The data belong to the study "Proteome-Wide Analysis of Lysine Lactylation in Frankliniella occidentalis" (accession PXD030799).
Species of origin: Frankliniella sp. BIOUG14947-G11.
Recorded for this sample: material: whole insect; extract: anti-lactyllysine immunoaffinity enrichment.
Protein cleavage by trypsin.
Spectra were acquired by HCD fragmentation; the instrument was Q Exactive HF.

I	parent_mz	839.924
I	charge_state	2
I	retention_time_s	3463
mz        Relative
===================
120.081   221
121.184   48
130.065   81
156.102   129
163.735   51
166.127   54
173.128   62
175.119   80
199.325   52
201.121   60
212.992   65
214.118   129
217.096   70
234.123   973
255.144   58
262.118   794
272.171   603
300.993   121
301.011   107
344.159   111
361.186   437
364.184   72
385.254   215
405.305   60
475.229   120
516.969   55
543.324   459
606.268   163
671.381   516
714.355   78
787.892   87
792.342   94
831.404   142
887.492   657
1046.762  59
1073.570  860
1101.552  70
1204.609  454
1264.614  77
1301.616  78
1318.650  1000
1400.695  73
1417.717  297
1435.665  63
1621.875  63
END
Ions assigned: imm(F) 120.081, y1 175.119, int(VN) 214.118, a2 234.123, y2-NH3 255.144, b2 262.118, y2 272.171, b3-NH3 344.159, b3 361.186, y3 385.254, b4 475.229, y5 543.324, b5 606.268, y6 671.381, precursor-NH3 2+ 831.404, y8 1073.570, y9 1204.609, y10-NH3 1301.616, y10 1318.650, y11-NH3 1400.695, y11 1417.717
Candidates:
* NFVNMW[Oxidation]K[Lactyl]QGTLPR (very likely, 90%)
Calculated mass: 1677.8297 Da
Intensity explained: 77%
Cleavages seen: 9 of 12